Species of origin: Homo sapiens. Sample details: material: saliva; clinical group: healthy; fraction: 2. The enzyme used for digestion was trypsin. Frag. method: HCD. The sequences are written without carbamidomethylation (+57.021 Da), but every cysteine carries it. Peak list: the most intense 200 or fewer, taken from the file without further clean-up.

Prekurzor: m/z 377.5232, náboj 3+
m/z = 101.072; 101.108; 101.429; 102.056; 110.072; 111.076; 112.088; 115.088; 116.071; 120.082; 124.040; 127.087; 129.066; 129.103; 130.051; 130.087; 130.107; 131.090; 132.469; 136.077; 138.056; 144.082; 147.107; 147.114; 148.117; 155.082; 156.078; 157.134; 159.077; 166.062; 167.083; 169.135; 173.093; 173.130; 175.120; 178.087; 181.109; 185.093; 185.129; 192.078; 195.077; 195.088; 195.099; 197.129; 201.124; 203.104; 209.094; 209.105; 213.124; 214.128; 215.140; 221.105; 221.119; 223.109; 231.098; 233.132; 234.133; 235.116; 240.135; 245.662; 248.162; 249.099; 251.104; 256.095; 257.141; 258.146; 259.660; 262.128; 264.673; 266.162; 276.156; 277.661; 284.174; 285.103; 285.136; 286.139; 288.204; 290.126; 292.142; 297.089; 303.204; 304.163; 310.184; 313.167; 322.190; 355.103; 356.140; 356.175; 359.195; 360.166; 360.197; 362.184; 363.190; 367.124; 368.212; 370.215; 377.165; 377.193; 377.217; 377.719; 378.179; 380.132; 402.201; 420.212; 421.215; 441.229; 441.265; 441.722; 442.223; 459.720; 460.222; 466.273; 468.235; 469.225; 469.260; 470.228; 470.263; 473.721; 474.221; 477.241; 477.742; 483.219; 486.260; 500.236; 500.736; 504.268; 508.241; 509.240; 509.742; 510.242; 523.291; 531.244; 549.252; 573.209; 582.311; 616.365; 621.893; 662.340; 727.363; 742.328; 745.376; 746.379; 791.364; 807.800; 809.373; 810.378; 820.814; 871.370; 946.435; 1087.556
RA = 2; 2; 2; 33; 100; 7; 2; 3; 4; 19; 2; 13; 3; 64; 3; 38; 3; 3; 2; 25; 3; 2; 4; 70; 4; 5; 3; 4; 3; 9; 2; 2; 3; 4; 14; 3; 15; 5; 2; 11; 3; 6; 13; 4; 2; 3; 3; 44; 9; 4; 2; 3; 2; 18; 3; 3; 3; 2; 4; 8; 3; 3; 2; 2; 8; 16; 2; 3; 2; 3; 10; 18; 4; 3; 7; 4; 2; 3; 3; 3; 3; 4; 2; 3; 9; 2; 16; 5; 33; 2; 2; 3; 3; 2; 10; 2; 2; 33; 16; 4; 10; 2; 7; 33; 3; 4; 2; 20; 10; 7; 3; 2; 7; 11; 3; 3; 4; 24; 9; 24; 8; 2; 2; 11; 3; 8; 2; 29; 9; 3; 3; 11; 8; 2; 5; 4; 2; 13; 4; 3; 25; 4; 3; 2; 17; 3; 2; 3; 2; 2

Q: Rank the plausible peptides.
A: IAHM[Oxidation]LEGSEK (confident)

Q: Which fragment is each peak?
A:
K immonium: 101.108
E immonium: 102.056
H immonium: 110.072
H immonium M+1: 111.076
y1-H2O: 129.103
y1-NH3: 130.087
y1-H2O M+1: 130.107
y1-NH3 M+1: 131.090
y1: 147.114
y1 M+1: 148.117
a2: 157.134
y3-H2O++: 173.093
b2: 185.129
b4++: 235.116
y2-H2O: 258.146
y2: 276.156
b3: 322.190
int. AHM[Oxidation]: 356.140
y4-H2O: 402.201
y4: 420.212
y4 M+1: 421.215
a4: 441.229
y8-CH4SO++: 441.722
y8-CH4SO++ M+1: 442.223
b4: 469.225
b4 M+1: 470.228
y8++: 473.721
y8++ M+1: 474.221
y9-CH4SO++: 477.241
y9-CH4SO++ M+1: 477.742
y9-H2O++: 500.236
y9-H2O++ M+1: 500.736
y9++: 509.240
y9++ M+1: 509.742
y9++ M+2: 510.242
y5-H2O: 531.244
y5: 549.252
b5: 582.311
y6: 662.340
y7-CH4SO: 745.376
y7-CH4SO M+1: 746.379
y7-H2O: 791.364
y7: 809.373
y7 M+1: 810.378
y8: 946.435

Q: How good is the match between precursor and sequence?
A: Theoretical m/z = 377.5219, thus error = +3.5 ppm.

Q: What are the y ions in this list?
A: y1, y2, y4, y5, y6, y7, y8 and y9.

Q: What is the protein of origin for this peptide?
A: PI-PLC X domain-containing protein 1 (PLCXD1, Q9NUJ7), residues 107 to 116.

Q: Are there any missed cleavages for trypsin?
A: None present.